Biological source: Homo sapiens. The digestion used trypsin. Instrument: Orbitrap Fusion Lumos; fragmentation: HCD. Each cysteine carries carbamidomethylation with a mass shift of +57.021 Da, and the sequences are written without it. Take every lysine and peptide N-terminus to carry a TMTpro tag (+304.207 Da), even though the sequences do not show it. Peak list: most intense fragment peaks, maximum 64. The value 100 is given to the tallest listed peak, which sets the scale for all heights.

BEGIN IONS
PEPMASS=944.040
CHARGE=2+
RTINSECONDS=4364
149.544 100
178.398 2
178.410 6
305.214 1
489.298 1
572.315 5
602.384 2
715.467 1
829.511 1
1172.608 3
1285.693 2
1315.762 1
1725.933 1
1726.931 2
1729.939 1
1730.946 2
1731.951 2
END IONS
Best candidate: PSLINIMIEPQATR
Conf.: fairly confident
Runners-up: -
Share of listed intensity explained: 13% | Bonds covered: 5 of 13 | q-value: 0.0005 | Source protein: 2-hydroxyacyl-CoA lyase 1 (HACL1, Q9UJ83) | Organism: Homo sapiens | Order not fixed by the main ion series: P1-S2, I6-E9, P10-R14
Peak annotations: tag ion (305.214), b2 (489.298), y5 (572.315), b3 (602.384), b4 (715.467), b5 (829.511), y10 (1172.608), y11 (1285.693), b9 (1315.762)